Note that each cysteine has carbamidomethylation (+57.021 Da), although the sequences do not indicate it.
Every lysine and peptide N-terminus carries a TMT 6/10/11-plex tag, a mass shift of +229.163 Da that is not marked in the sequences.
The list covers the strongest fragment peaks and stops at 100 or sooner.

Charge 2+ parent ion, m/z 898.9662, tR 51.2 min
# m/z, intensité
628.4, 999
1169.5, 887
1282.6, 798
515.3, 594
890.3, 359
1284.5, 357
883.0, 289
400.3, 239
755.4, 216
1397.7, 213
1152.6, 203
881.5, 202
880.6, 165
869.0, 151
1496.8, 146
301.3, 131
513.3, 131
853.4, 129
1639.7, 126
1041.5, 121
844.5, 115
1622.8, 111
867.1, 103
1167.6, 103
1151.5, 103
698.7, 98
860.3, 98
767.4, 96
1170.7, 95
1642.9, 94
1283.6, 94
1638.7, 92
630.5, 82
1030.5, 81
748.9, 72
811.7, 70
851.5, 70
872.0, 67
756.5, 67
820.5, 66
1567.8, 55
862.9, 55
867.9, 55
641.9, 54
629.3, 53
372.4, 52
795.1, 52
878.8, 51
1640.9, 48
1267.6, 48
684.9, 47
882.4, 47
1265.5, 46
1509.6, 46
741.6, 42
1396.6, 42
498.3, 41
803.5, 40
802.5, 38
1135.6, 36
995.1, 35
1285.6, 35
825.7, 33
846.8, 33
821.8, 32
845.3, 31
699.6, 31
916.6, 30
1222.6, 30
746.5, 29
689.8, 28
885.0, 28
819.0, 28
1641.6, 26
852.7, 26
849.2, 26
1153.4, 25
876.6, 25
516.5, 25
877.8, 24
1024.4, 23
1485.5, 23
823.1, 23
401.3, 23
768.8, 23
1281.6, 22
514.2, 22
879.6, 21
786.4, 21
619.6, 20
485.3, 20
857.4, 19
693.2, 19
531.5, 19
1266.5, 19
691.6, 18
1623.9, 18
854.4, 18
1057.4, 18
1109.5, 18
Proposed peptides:
1. AVIDQCNHDNILR (99%)
PTMs: only the fixed ones; Molecular formula: C72[13C]4H126N23[15N]O24S; Monoisotopic mass: 1795.9202 Da; Intensity explained: 70%; Protein's organism: Homo sapiens; Order not shown by the fragments: none
Fragment matches:
b4+	628.4
y9+	1169.5
b9+	1282.6
y4+	515.3
precursor-H2O++	890.3
y10+	1284.5
b2+	400.3
b11++	755.4
y11+	1397.7
y9-NH3+	1152.6
y7+	881.5
y12+	1496.8
b1+	301.3
b3+	513.3
y8+	1041.5
b12+	1622.8
b8+	1167.6
y9-H2O+	1151.5
y6+	767.4
y9+ isotope	1170.7
b9+ isotope	1283.6
y5+	630.5
b7+	1030.5
y12++	748.9
b5+	756.5
b4+ isotope	629.3
a2+	372.4
y10-NH3+	1267.6
y7+ isotope	882.4
b9-NH3+	1265.5
b11+	1509.6
b10+	1396.6
y4-NH3+	498.3
y10+ isotope	1285.6
b6+	916.6
y9-NH3+ isotope	1153.4
y8-NH3+	1024.4
y3+	401.3
b3+ isotope	514.2
a3+	485.3
b12+ isotope	1623.9

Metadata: Derived from Homo sapiens. The peptides result from digestion with trypsin. Mass spectrometer: Orbitrap Fusion Lumos. Fragmentation method: CID. Low-resolution MS/MS; allow 0.5 m/z on fragment masses.